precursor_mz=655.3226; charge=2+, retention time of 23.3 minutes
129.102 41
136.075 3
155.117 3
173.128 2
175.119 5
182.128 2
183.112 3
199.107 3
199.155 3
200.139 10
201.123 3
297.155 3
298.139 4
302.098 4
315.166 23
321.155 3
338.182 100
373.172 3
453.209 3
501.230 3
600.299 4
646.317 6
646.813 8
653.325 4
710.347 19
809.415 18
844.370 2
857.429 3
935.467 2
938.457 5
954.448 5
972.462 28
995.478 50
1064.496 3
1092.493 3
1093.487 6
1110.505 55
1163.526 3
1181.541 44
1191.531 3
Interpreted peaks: 136.075 is Imm-Y; 173.128 is int(SL-CO); 175.119 is y1; 182.128 is b2-H2O; 183.112 is b2-NH3; 200.139 is b2; 201.123 is int(SL); 297.155 is b3-H2O; 298.139 is b3-NH3; 302.098 is int(N[Deamidated]GE); 315.166 is b3; 321.155 is y2-NH3; 338.182 is y2; 373.172 is int(EVGS); 453.209 is y3; 501.230 is b5; 600.299 is b6; 646.317 is parent-H2O++; 646.813 is parent-NH3++; 653.325 is y5; 710.347 is y6; 809.415 is y7; 857.429 is b9; 938.457 is y8; 954.448 is b10-H2O; 972.462 is b10; 995.478 is y9; 1092.493 is y10-H2O; 1093.487 is y10-NH3; 1110.505 is y10; 1163.526 is y11-H2O; 1181.541 is y11
Interpretation: KAN[Deamidated]GEVGSLDYR
Est. probability: 99%
Chemical formula: C55H88N16O21
Calculated monoisotopic mass: 1308.6310 Da
Precursor error: -0.3 ppm
Bonds covered: 10 of 11
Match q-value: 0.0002
Species: Flavobacterium johnsoniae
Neutral mass: 1308.631 Da

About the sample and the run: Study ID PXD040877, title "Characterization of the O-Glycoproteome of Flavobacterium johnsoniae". This sample is of Flavobacterium johnsoniae UW101 origin. Sample details: strain: UW101; extract: SDS-PAGE gel bands, trypsin digest. Peptides were produced with trypsin as the protease. Instrument for these spectra: Orbitrap Fusion Lumos.